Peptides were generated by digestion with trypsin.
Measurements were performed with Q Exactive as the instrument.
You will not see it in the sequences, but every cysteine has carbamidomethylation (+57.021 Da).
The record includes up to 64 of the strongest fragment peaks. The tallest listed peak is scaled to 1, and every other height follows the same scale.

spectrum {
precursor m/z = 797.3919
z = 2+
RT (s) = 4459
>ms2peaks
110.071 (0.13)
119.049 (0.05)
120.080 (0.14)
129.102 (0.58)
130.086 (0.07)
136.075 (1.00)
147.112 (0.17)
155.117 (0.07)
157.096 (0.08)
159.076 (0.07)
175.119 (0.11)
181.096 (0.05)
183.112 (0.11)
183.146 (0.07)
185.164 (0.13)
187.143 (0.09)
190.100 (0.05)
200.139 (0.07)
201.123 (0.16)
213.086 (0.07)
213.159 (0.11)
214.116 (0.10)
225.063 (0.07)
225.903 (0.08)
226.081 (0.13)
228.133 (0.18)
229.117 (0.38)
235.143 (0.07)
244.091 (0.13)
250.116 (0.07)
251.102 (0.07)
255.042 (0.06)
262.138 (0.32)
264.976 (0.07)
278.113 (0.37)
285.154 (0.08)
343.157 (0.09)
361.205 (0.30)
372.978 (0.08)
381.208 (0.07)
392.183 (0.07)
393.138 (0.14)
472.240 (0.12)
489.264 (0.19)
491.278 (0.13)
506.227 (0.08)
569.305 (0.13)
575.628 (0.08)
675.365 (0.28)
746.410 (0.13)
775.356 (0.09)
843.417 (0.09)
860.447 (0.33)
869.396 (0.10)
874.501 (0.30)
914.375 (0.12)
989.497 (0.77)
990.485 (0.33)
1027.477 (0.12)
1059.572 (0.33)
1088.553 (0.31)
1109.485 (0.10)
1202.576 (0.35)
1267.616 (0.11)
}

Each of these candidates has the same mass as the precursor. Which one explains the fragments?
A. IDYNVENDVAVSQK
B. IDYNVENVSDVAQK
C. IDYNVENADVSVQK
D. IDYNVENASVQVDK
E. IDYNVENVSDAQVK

Best fit: D
Ion types: b and y; matched: 8 for A, 8 for B, 9 for C, 12 for D and 8 for E.

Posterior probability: 99%
Annotated peaks: [(129.102, "y1-18"), (130.086, "y1-17"), (136.075, "imm(Y)"), (147.112, "y1"), (159.076, "internal AS"), (200.139, "internal VQ-28"), (201.123, "a2"), (214.116, "internal NV"), (226.081, "internal EN-18"), (228.133, "internal VQ"), (229.117, "b2"), (244.091, "internal EN"), (250.116, "internal YN-28"), (262.138, "y2"), (278.113, "internal YN"), (343.157, "internal NVE"), (361.205, "y3"), (392.183, "b3"), (393.138, "internal DYN"), (472.240, "y4-17"), (489.264, "y4"), (506.227, "b4"), (675.365, "y6"), (746.410, "y7"), (843.417, "y8-17"), (860.447, "y8"), (989.497, "y9"), (1088.553, "y10")]